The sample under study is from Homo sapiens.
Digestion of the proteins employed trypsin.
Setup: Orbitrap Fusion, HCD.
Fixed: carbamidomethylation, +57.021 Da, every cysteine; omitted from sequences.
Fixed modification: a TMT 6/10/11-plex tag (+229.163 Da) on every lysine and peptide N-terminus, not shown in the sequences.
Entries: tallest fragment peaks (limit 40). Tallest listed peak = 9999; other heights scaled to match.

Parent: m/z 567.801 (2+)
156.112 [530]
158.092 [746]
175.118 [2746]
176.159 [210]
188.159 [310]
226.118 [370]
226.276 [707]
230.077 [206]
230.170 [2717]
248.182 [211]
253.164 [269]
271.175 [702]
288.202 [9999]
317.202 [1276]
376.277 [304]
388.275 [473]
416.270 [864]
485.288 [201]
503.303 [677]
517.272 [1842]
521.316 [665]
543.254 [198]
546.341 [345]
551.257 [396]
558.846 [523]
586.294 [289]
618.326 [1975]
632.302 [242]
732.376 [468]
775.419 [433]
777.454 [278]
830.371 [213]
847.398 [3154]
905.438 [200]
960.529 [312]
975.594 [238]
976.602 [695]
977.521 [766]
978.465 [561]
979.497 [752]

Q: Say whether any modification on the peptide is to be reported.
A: None to report.

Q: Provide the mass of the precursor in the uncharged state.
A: 1133.587 Da, the result of (m/z minus 1.00728) times 2.

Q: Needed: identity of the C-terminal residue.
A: Arginine, R.

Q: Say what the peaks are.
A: y1 +R 175.118, y2 +I 288.202, y4 +ND 517.272, y5 +D 632.302, b1 +S 317.202, b2 +V 416.270, b3 +S 503.303, b4 +D 618.326, b5 +N 732.376, b6 +D 847.398, y1-NH3 158.092, y2-NH3 271.175, b3-H2O 485.288, b6-NH3 830.371, a2 388.275, internal-DN 230.077, whole tag 230.170

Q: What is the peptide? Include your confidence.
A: SVSDNDIR
Assignment confidence: 99%